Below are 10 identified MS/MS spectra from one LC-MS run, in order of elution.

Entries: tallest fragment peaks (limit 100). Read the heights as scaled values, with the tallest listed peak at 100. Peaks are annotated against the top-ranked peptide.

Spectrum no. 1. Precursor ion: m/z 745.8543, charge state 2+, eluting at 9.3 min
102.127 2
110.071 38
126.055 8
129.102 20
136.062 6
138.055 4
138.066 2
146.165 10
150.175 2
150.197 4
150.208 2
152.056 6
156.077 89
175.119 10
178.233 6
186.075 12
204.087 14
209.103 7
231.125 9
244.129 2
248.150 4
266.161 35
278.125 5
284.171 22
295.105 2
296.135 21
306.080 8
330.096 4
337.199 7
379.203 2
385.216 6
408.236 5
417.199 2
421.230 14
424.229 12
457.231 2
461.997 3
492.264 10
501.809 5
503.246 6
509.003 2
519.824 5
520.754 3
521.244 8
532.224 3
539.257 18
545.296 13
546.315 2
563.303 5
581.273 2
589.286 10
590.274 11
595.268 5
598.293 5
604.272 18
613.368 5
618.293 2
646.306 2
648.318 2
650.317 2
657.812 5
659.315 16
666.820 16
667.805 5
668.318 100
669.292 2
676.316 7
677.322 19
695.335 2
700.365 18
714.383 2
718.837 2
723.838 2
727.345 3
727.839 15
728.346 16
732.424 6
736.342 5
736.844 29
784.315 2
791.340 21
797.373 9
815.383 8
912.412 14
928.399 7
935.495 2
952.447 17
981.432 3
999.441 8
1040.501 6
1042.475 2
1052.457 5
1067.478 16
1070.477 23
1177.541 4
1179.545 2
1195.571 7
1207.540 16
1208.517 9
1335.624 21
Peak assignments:
| m/z | ion |
|---|---|
| 156.08 | y1 |
| 284.17 | y2 |
| 421.23 | y3 |
| 492.26 | y4 |
| 563.30 | y5 |
| 700.37 | y6 |
| 815.38 | y7 |
| 952.45 | y8 |
| 1067.48 | y9 |
| 1195.57 | y10 |
| 598.29 | y10^2 |
| 666.82 | y11^2 |
| 695.34 | y12^2 |
| 296.14 | b3 |
| 424.23 | b4 |
| 539.26 | b5 |
| 676.32 | b6 |
| 791.34 | b7 |
| 928.40 | b8 |
| 999.44 | b9 |
| 1070.48 | b10 |
| 1207.54 | b11 |
| 604.27 | b11^2 |
| 1335.62 | b12 |
| 668.32 | b12^2 |
| 138.07 | y1-18 |
| 266.16 | y2-18 |
| 797.37 | y7-18 |
| 589.29 | y10-18^2 |
| 657.81 | y11-18^2 |
| 278.13 | b3-18 |
| 521.24 | b5-18 |
| 981.43 | b9-18 |
| 1052.46 | b10-18 |
| 595.27 | b11-18^2 |
| 659.32 | b12-18^2 |
| 648.32 | a6 |
| 1042.48 | a10 |
| 1179.55 | a11 |
| 736.84 | prec-18^2 |
| 209.10 | HA internal |
| 244.13 | KD internal |
| 337.20 | AHK internal |
| 408.24 | AAHK internal |
| 417.20 | HAAH internal |
| 110.07 | H immonium |
Possible sequences:
1. TGHKDHDHAAHKH: 0.99

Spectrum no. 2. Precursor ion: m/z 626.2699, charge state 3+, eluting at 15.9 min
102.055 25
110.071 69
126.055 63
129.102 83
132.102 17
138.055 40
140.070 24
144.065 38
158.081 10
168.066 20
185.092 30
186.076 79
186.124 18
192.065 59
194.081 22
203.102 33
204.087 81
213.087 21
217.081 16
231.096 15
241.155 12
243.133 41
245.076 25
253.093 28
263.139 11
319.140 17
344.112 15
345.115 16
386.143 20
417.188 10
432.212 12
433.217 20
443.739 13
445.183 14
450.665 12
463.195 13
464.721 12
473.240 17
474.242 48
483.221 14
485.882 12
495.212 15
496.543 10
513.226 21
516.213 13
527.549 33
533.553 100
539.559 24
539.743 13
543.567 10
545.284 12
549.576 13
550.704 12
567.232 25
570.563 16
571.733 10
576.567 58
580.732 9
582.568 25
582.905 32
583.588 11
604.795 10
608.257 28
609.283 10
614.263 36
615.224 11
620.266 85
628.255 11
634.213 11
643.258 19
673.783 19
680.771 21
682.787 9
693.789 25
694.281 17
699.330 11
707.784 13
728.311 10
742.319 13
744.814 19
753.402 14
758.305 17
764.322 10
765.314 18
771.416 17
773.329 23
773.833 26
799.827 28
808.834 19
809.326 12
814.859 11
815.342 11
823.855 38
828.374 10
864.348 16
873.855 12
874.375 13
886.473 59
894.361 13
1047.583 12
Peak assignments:
| m/z | ion |
|---|---|
| 132.10 | y1 |
| 513.23 | y4 |
| 628.26 | y5 |
| 765.31 | y6 |
| 894.36 | y7 |
| 516.21 | y8^2 |
| 580.73 | y9^2 |
| 680.77 | y11^2 |
| 744.81 | y12^2 |
| 773.33 | y13^2 |
| 823.86 | y14^2 |
| 874.38 | y15^2 |
| 231.10 | b2 |
| 682.79 | b12^2 |
| 808.83 | b14^2 |
| 243.13 | y2-18 |
| 495.21 | y4-18 |
| 571.73 | y9-18^2 |
| 764.32 | y13-18^2 |
| 815.34 | y14-17^2 |
| 213.09 | b2-18 |
| 699.33 | b7-18 |
| 828.37 | b8-18 |
| 483.22 | b9-18^2 |
| 673.78 | b12-18^2 |
| 742.32 | b13-18^2 |
| 799.83 | b14-18^2 |
| 864.35 | b15-18^2 |
| 102.06 | a1 |
| 203.10 | a2 |
| 620.27 | prec-18^3 |
| 110.07 | H immonium |
| 773.83 | y13^2 iso1 |
Possible sequences:
1. ETTGKAEEHEHDHDEL: 0.99

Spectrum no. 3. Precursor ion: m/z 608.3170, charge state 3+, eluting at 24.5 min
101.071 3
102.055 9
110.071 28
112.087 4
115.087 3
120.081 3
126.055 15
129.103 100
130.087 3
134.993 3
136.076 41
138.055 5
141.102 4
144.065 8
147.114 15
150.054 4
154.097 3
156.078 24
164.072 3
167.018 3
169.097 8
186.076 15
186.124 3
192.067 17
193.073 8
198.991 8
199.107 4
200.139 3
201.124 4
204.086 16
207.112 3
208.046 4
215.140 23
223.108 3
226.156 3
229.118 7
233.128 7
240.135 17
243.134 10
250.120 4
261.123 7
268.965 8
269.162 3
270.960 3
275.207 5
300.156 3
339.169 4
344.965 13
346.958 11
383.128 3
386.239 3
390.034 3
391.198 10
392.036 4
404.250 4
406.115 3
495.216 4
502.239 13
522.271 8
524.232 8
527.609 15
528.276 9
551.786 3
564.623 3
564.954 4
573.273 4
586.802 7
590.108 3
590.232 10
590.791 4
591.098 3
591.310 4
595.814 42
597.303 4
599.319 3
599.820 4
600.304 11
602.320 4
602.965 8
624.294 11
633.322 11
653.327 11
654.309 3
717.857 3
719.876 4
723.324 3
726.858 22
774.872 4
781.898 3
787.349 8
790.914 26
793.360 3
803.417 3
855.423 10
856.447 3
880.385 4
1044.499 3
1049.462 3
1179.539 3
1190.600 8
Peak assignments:
| m/z | ion |
|---|---|
| 147.11 | y1 |
| 275.21 | y2 |
| 404.25 | y3 |
| 1190.60 | y10 |
| 595.81 | y10^2 |
| 653.33 | y11^2 |
| 726.86 | y12^2 |
| 790.91 | y13^2 |
| 527.61 | y13^3 |
| 855.42 | y14^2 |
| 243.13 | b2 |
| 633.32 | b5 |
| 774.87 | b13^2 |
| 129.10 | y1-18 |
| 130.09 | y1-17 |
| 386.24 | y3-18 |
| 586.80 | y10-18^2 |
| 717.86 | y12-18^2 |
| 781.90 | y13-18^2 |
| 215.14 | a2 |
| 602.32 | prec-18^3 |
| 391.20 | KFD internal |
| 102.06 | E immonium |
| 112.09 | R-17 immonium |
| 120.08 | F immonium |
| 136.08 | Y immonium |
Possible sequences:
1. IEKFDPTYRPGDEKK: 0.99

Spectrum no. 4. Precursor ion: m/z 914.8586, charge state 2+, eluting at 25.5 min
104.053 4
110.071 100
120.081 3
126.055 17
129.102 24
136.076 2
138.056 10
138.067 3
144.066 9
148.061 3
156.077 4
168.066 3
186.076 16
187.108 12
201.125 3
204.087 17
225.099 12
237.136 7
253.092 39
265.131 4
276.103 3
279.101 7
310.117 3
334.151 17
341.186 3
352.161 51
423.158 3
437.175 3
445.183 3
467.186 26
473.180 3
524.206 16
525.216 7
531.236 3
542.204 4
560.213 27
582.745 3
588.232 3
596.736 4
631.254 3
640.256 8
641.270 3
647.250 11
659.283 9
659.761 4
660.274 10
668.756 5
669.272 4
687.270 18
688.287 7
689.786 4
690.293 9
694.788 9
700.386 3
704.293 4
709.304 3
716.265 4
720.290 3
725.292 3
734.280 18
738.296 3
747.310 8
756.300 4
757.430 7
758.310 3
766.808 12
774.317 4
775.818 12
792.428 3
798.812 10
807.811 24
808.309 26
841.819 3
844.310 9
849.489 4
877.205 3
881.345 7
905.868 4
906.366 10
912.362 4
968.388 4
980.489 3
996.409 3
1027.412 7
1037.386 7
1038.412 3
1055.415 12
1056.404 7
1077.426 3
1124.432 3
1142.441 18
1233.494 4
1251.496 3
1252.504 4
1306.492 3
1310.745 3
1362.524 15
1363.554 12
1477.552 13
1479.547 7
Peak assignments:
| m/z | ion |
|---|---|
| 148.06 | y1 |
| 279.10 | y2 |
| 423.16 | y4 |
| 560.21 | y5 |
| 647.25 | y6 |
| 734.28 | y7 |
| 881.35 | y8 |
| 968.39 | y9 |
| 1055.42 | y10 |
| 1142.44 | y11 |
| 1362.52 | y13 |
| 1477.55 | y14 |
| 807.81 | y15^2 |
| 352.16 | b3 |
| 467.19 | b4 |
| 524.21 | b5 |
| 687.27 | b6 |
| 774.32 | b7 |
| 747.31 | b14^2 |
| 775.82 | b15^2 |
| 542.20 | y5-18 |
| 716.27 | y7-18 |
| 1037.39 | y10-18 |
| 1124.43 | y11-18 |
| 798.81 | y15-18^2 |
| 334.15 | b3-18 |
| 669.27 | b6-18 |
| 756.30 | b7-18 |
| 1077.43 | b10-18 |
| 582.75 | b11-18^2 |
| 1251.50 | b12-18 |
| 694.79 | b13-18^2 |
| 738.30 | b14-18^2 |
| 766.81 | b15-18^2 |
| 187.11 | a2 |
| 659.28 | a6 |
| 905.87 | prec-18^2 |
| 225.10 | SH internal |
| 237.14 | VH internal |
| 253.09 | HD internal |
| 276.10 | SGM internal |
| 310.12 | HDG internal |
| 473.18 | HDGY internal |
| 104.05 | M immonium |
| 110.07 | H immonium |
| 120.08 | F immonium |
| 136.08 | Y immonium |
| 808.31 | y15^2 iso1 |
| 1252.50 | b12-18 iso1 |
Possible sequences:
1. DVHDGYSSSFSSHSGME: 0.99

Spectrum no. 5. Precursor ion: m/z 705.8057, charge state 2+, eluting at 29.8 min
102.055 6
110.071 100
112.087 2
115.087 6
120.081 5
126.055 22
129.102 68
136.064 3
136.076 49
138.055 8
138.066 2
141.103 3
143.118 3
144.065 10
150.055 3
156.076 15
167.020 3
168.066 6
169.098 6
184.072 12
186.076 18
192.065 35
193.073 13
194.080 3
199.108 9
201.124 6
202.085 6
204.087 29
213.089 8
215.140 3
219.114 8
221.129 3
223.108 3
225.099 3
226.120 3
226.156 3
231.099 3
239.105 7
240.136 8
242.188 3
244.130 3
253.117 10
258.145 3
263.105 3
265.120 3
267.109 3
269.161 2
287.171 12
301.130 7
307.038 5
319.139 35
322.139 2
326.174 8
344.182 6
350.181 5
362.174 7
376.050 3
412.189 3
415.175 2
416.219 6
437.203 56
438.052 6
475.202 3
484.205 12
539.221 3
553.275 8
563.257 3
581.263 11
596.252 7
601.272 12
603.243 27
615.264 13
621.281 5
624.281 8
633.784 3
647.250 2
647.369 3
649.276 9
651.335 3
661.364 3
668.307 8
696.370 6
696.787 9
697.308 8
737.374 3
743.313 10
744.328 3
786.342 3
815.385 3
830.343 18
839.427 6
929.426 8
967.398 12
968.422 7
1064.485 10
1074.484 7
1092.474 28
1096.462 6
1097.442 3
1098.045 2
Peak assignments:
| m/z | ion |
|---|---|
| 319.14 | y2 |
| 539.22 | y4 |
| 596.25 | y5 |
| 743.31 | y6 |
| 830.34 | y7 |
| 967.40 | y8 |
| 484.21 | y8^2 |
| 1096.46 | y9 |
| 633.78 | y11^2 |
| 202.09 | b3 |
| 581.26 | b6 |
| 668.31 | b7 |
| 815.39 | b8 |
| 929.43 | b10 |
| 1092.47 | b11 |
| 615.26 | b12^2 |
| 301.13 | y2-18 |
| 475.20 | y8-18^2 |
| 184.07 | b3-18 |
| 563.26 | b6-18 |
| 1074.48 | b11-18 |
| 553.28 | a6 |
| 1064.49 | a11 |
| 240.14 | SGL-18 internal |
| 258.15 | SGL internal |
| 415.18 | GGYH internal |
| 102.06 | E immonium |
| 110.07 | H immonium |
| 120.08 | F immonium |
| 136.08 | Y immonium |
Possible sequences:
1. GSGLEHSFGGYHY: 0.99

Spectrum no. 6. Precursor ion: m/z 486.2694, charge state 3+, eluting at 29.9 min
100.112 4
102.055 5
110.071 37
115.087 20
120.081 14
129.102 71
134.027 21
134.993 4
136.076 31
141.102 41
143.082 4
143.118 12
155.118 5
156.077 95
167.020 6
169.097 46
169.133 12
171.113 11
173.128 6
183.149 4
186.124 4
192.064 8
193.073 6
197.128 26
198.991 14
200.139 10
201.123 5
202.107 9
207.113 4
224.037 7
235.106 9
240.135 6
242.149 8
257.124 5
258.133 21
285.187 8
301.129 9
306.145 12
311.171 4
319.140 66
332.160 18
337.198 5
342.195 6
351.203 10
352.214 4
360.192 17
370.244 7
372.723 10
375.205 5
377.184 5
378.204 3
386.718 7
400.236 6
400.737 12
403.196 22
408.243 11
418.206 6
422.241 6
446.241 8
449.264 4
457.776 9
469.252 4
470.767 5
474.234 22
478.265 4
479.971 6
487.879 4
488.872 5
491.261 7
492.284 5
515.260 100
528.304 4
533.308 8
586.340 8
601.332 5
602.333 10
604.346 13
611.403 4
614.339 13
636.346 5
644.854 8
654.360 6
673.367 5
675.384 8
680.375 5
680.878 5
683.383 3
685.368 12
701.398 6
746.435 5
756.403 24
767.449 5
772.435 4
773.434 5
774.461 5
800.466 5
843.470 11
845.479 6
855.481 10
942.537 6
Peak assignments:
| m/z | ion |
|---|---|
| 156.08 | y1 |
| 319.14 | y2 |
| 418.21 | y3 |
| 515.26 | y4 |
| 258.13 | y4^2 |
| 685.37 | y6 |
| 756.40 | y7 |
| 855.48 | y8 |
| 492.28 | y9^2 |
| 644.85 | y12^2 |
| 680.38 | y13^2 |
| 169.10 | b2 |
| 332.16 | b3 |
| 403.20 | b4 |
| 474.23 | b5 |
| 602.33 | b6 |
| 701.40 | b7 |
| 351.20 | b7^2 |
| 772.44 | b8 |
| 386.72 | b8^2 |
| 843.47 | b9 |
| 422.24 | b9^2 |
| 942.54 | b10 |
| 301.13 | y2-18 |
| 636.35 | y12-17^2 |
| 683.38 | b7-18 |
| 342.20 | b7-18^2 |
| 378.20 | b8-17^2 |
| 141.10 | a2 |
| 375.21 | a4 |
| 446.24 | a5 |
| 115.09 | AA-28 internal |
| 143.08 | AA internal |
| 143.12 | VA-28 internal |
| 169.13 | VP-28 internal |
| 171.11 | VA internal |
| 197.13 | VP internal |
| 200.14 | AK internal |
| 207.11 | AY-28 internal |
| 235.11 | AY internal |
| 242.15 | VAA internal |
| 306.15 | AYA internal |
| 360.19 | PVY internal |
| 370.24 | AAKV internal |
| 377.18 | AYAA internal |
| 110.07 | H immonium |
| 136.08 | Y immonium |
| 680.88 | y13^2 iso1 |
Possible sequences:
1. PAYAAKVAAVPVYH: 0.99

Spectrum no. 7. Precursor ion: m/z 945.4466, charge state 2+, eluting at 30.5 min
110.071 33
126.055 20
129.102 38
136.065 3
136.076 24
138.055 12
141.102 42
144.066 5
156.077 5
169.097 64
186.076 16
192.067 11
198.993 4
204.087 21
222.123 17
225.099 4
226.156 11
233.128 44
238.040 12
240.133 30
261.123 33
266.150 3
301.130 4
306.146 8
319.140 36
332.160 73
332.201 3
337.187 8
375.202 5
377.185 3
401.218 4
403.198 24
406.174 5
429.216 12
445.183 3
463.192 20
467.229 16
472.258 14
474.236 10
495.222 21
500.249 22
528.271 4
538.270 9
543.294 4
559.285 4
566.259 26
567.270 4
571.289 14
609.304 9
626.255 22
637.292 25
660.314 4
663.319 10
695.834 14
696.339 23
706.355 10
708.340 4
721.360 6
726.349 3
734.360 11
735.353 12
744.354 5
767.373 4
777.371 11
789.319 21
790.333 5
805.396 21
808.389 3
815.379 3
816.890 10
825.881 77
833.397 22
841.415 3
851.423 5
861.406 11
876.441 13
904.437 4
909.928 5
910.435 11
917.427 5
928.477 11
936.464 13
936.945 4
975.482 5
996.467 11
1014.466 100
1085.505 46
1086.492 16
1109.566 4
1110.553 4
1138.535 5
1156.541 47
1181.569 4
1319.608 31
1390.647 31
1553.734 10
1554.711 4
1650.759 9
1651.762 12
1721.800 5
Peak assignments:
| m/z | ion |
|---|---|
| 319.14 | y2 |
| 406.17 | y3 |
| 463.19 | y4 |
| 626.26 | y5 |
| 789.32 | y6 |
| 917.43 | y7 |
| 1014.47 | y8 |
| 1085.51 | y9 |
| 1156.54 | y10 |
| 1319.61 | y11 |
| 660.31 | y11^2 |
| 1390.65 | y12 |
| 695.83 | y12^2 |
| 1553.73 | y13 |
| 777.37 | y13^2 |
| 1650.76 | y14 |
| 825.88 | y14^2 |
| 1721.80 | y15 |
| 861.41 | y15^2 |
| 909.93 | y16^2 |
| 169.10 | b2 |
| 240.13 | b3 |
| 337.19 | b4 |
| 500.25 | b5 |
| 571.29 | b6 |
| 734.36 | b7 |
| 805.40 | b8 |
| 876.44 | b9 |
| 301.13 | y2-18 |
| 445.18 | y4-18 |
| 996.47 | y8-18 |
| 1138.54 | y10-18 |
| 816.89 | y14-18^2 |
| 222.12 | b3-18 |
| 1554.71 | b15-17 |
| 141.10 | a2 |
| 472.26 | a5 |
| 543.29 | a6 |
| 706.36 | a7 |
| 936.95 | prec-17^2 |
| 225.10 | SH internal |
| 226.16 | PK internal |
| 233.13 | PY-28 internal |
| 261.12 | PY internal |
| 266.15 | PAP internal |
| 306.15 | AYA internal |
| 332.16 | APY internal |
| 377.19 | AYAA internal |
| 403.20 | APYA internal |
| 429.22 | PAPY internal |
| 495.22 | PYAY internal |
| 566.26 | PYAYA internal |
| 609.30 | PKYYG internal |
| 663.32 | PAPYAY internal |
| 696.34 | PKYYGS internal |
| 110.07 | H immonium |
| 136.08 | Y immonium |
| 1651.76 | y14 iso1 |
Possible sequences:
1. APAPYAYAAPKYYGSHY: 0.99

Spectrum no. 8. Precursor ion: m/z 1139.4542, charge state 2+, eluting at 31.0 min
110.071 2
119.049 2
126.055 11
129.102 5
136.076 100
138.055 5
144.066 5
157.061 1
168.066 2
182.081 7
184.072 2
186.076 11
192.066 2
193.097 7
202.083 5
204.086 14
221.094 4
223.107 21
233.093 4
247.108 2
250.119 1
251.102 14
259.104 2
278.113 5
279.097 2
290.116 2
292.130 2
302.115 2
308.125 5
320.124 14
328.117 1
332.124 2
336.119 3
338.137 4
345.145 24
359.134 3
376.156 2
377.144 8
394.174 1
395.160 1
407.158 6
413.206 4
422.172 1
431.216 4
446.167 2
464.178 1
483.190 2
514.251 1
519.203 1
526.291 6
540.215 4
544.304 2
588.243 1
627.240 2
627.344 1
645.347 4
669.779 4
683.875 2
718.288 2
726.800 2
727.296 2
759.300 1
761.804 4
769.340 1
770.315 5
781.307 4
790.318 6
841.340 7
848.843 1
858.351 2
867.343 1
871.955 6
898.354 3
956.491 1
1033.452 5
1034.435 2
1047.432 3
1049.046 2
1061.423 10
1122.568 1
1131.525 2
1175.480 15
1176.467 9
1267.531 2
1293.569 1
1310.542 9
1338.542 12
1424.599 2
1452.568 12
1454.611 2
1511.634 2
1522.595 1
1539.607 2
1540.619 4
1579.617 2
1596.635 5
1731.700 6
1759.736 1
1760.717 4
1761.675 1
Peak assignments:
| m/z | ion |
|---|---|
| 182.08 | y1 |
| 345.15 | y2 |
| 519.20 | y4 |
| 292.13 | b3 |
| 407.16 | b4 |
| 841.34 | b7 |
| 898.35 | b8 |
| 1061.42 | b9 |
| 1175.48 | b10 |
| 588.24 | b10^2 |
| 1338.54 | b11 |
| 669.78 | b11^2 |
| 1452.57 | b12 |
| 726.80 | b12^2 |
| 1539.61 | b13 |
| 770.32 | b13^2 |
| 1596.64 | b14 |
| 718.29 | b12-17^2 |
| 1522.60 | b13-17 |
| 761.80 | b13-17^2 |
| 1579.62 | b14-17 |
| 790.32 | b14-17^2 |
| 1310.54 | a11 |
| 184.07 | NS-18 internal |
| 193.10 | GY-28 internal |
| 202.08 | NS internal |
| 221.09 | GY internal |
| 223.11 | YS-28 internal |
| 233.09 | YS-18 internal |
| 250.12 | YN-28 internal |
| 251.10 | YS internal |
| 259.10 | NSG internal |
| 278.11 | YN internal |
| 279.10 | YD internal |
| 290.12 | SGY-18 internal |
| 308.13 | SGY internal |
| 320.12 | YSS-18 internal |
| 336.12 | GYD internal |
| 338.14 | YSS internal |
| 136.08 | Y immonium |
| 727.30 | b12^2 iso1 |
Possible sequences:
1. AGYDYDRGYNYNSGYSSYY: 0.99

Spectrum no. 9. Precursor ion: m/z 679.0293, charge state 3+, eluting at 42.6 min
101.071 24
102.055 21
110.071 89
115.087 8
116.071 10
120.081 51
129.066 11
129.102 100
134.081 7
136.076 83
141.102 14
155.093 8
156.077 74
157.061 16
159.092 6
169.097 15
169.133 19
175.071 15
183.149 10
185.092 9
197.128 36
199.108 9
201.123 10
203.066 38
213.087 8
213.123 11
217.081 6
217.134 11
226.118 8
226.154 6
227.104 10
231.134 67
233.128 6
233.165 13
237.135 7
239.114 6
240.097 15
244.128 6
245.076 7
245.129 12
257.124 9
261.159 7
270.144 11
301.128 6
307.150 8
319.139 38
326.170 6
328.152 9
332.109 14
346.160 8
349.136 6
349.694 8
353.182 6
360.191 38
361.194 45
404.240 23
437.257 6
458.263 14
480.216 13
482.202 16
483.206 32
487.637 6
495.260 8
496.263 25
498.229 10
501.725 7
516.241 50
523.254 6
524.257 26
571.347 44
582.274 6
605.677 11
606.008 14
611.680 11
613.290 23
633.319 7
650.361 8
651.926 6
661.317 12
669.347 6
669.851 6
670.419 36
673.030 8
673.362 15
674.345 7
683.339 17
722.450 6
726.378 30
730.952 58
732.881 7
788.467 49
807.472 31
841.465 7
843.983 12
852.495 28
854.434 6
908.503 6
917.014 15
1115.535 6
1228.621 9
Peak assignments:
| m/z | ion |
|---|---|
| 155.09 | y1 |
| 458.26 | y3 |
| 571.35 | y4 |
| 670.42 | y5 |
| 807.47 | y6 |
| 404.24 | y6^2 |
| 651.93 | y10^2 |
| 730.95 | y12^2 |
| 788.47 | y13^2 |
| 852.50 | y14^2 |
| 917.01 | y15^2 |
| 611.68 | y15^3 |
| 203.07 | b2 |
| 332.11 | b3 |
| 501.73 | b9^2 |
| 1115.54 | b10 |
| 1228.62 | b11 |
| 683.34 | b12^2 |
| 732.88 | b13^2 |
| 722.45 | y12-17^2 |
| 843.98 | y14-17^2 |
| 908.50 | y15-17^2 |
| 674.35 | b12-18^2 |
| 854.43 | b15-17^2 |
| 175.07 | a2 |
| 673.03 | prec-18^3 |
| 673.36 | prec-17^3 |
| 101.07 | Q immonium |
| 102.06 | E immonium |
| 110.07 | H immonium |
| 120.08 | F immonium |
Possible sequences:
1. SDEQDGTLRLIHVIFRH-(-0.98): 0.90

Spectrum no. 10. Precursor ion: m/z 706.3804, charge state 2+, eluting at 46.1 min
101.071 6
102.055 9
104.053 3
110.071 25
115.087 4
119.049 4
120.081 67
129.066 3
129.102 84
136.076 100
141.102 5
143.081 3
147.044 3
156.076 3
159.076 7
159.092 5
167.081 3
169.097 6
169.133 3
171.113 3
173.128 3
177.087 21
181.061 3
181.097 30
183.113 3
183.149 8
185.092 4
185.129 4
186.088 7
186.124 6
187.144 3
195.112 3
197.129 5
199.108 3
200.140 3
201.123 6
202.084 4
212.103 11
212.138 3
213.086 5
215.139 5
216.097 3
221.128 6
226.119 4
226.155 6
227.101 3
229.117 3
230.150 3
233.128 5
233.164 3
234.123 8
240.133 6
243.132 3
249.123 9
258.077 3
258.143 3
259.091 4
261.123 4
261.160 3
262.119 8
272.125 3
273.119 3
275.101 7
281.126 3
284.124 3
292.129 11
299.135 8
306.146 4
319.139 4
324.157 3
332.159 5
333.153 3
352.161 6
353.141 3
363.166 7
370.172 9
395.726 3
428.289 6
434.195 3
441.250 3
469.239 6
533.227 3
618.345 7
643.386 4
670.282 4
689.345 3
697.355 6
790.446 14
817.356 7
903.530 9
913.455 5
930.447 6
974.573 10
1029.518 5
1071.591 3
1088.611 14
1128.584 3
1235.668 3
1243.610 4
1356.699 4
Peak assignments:
| m/z | ion |
|---|---|
| 177.09 | y2 |
| 324.16 | y3 |
| 230.15 | b2 |
| 428.29 | b4 |
| 643.39 | b6 |
| 790.45 | b7 |
| 395.73 | b7^2 |
| 903.53 | b8 |
| 974.57 | b9 |
| 1088.61 | b10 |
| 1235.67 | b11 |
| 618.35 | b11^2 |
| 159.08 | y2-18 |
| 306.15 | y3-18 |
| 212.14 | b2-18 |
| 1071.59 | b10-17 |
| 363.17 | TNF internal |
| 120.08 | F immonium |
Possible sequences:
1. KTVVTNFLANFTG: 0.99

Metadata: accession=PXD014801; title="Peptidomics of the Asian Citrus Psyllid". Species of origin: Diaphorina citri. Peptides extracted with phenol, chloroform/methanol or TCA/acetone methods, separated by centrifugal ultrafiltration, desalted, and analysed by high-resolution LC-MS/MS on an Orbitrap Fusion Lumos. Digestion enzyme: none used. Mass spectrometer: Orbitrap Fusion Lumos.